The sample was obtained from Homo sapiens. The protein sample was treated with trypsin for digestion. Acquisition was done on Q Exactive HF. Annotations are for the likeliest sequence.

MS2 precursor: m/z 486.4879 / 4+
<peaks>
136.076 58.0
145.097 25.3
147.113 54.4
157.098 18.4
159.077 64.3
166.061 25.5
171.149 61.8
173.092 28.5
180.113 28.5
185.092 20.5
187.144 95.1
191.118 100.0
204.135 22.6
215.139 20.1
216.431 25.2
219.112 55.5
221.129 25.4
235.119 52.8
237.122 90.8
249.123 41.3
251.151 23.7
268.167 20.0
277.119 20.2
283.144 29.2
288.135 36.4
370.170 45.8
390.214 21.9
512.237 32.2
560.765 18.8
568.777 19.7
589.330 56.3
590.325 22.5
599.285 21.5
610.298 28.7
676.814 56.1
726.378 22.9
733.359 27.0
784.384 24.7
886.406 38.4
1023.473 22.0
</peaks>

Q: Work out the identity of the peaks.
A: 159.077 (b2), 676.814 (y11²⁺), 370.170 (y3), 886.406 (y7), 288.135 (b3-H2O), 512.237 (y8²⁺), 733.359 (y12²⁺), 726.378 (y6), 1023.473 (y8), 568.777 (y9²⁺)

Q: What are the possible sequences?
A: GTFATLSELHC[Carbamidomethyl]DKLHVD
Reliability: near certain, 99%

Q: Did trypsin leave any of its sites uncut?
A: The peptide has 1, after K13.

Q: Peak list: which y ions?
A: y3, y6, y7, y8, y9, y11 and y12.

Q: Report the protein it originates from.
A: Hemoglobin subunit beta (HBB, P68871), residues 84 to 100.

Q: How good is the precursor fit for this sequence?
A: Error -1.5 ppm vs. calculated m/z 486.4886.